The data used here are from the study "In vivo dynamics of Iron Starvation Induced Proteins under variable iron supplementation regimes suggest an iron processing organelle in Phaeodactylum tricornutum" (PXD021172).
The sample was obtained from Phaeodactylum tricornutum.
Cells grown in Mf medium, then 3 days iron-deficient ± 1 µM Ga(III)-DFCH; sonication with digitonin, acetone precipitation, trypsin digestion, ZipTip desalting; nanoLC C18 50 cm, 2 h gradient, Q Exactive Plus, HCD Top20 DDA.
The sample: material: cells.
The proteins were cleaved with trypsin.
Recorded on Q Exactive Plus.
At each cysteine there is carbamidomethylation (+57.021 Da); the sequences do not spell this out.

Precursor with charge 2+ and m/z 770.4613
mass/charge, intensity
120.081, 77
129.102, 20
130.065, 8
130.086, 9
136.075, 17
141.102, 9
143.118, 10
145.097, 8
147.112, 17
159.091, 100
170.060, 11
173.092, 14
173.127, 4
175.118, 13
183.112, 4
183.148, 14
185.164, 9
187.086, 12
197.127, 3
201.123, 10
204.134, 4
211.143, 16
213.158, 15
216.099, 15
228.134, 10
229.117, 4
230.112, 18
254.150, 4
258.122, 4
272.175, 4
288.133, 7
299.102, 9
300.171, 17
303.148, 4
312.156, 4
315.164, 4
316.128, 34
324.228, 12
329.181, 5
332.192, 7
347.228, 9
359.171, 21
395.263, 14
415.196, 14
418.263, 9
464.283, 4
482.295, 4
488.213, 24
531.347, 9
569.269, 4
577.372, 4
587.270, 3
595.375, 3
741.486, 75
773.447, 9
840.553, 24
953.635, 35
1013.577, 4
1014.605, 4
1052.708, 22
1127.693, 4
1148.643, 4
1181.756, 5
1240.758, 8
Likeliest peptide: TAWEVLVPLLASLK
Estimated probability: 0.99
Modified residues: none
Formula: C74H122N16O19
Calculated monoisotopic mass: 1538.9072 Da
Precursor mass error: +0.5 ppm
Intensity explained: 65%
Bonds covered: 10 of 13
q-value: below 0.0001
Source protein: AB hydrolase-1 domain-containing protein (PHATRDRAFT_43541, B7FSK5)
Residues: 208-221
Precursor neutral mass: 1538.908 Da
Order not shown by the fragments: T1-A2, P8-L9, S12-L13
Labelled peaks:
- 159.09: Imm-W
- 741.49: y7
- 953.64: y9
- 316.13: WE internal
- 840.55: y8
- 488.21: b4
- 1052.71: y10
- 359.17: b3
- 129.10: y1-H2O
- 147.11: y1
- 211.14: PL internal
- 213.16: VL internal
- 395.26: PLLA internal
- 183.15: PL-CO internal
- 415.20: WEV internal
- 173.09: b2
- 324.23: PLL internal
- 201.12: SL internal
- 185.16: VL-CO internal
- 347.23: y3
- 418.26: y4
- 130.09: y1-NH3
- 531.35: y5
- 145.10: a2
- 288.13: WE-CO internal
- 1181.76: y11
- 229.12: EV internal
- 258.12: AW internal
- 569.27: b5-H2O
- 173.13: SL-CO internal
- 482.30: PLLAS internal
- 183.11: SL-H2O internal
- 197.13: VP internal